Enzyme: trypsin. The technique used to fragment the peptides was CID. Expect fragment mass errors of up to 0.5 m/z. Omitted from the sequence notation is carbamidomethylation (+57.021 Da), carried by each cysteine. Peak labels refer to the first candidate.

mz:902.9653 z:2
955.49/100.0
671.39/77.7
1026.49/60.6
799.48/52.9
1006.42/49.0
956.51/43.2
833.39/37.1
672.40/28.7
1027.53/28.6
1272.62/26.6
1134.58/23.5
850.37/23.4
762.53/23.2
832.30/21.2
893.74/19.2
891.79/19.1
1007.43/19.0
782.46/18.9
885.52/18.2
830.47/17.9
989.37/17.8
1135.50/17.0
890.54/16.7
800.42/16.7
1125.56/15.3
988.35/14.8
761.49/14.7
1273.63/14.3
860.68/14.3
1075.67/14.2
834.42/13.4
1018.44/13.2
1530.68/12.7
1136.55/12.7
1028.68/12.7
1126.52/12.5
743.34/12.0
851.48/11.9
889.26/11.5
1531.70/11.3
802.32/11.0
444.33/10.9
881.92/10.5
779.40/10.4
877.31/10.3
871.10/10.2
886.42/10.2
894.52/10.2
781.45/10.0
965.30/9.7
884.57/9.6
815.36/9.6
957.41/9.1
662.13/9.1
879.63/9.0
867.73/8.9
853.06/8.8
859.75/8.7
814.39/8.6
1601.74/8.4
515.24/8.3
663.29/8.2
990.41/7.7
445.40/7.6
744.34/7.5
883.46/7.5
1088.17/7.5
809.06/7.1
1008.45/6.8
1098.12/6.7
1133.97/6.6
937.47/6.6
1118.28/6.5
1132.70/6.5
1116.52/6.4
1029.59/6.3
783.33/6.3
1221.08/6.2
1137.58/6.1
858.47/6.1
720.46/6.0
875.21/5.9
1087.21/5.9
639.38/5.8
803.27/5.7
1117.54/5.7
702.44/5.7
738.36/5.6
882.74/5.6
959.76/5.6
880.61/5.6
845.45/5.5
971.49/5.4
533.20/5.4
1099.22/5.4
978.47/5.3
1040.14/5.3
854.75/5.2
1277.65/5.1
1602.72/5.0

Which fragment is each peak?
b5-H2O 515.24 | b5 533.20 | y7 671.39 | y7 13C 672.40 | b7 779.40 | y8 799.48 | y8 13C 800.42 | b8-H2O 832.30 | b8-NH3 833.39 | b8-NH3 13C 834.42 | b8 850.37 | b8 13C 851.48 | y10-H2O 937.47 | y10 955.49 | y10 13C 956.51 | a10 978.47 | b10-NH3 989.37 | b10-NH3 13C 990.41 | b10 1006.42 | b10 13C 1007.43 | y11 1026.49 | y11 13C 1027.53 | b11-H2O 1116.52 | y12 1125.56 | y12 13C 1126.52 | b11 1134.58 | b11 13C 1135.50 | y13 1272.62 | y13 13C 1273.63 | b15 1530.68 | b15 13C 1531.70 | b16 1601.74 | b16 13C 1602.72

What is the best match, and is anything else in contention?
NTMSVFVAGVQPEGIAGK
Conf.: 99%
Runners-up: n/a

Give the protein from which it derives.
Multiple PDZ domain protein (CGI_10010649, K1R7T1), residues 1622 to 1639; it is shared, with other genes numbering 7.

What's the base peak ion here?
The m/z 955.49 peak is y10, meaning the last 10 residues (GVQPEGIAGK), charge 1+.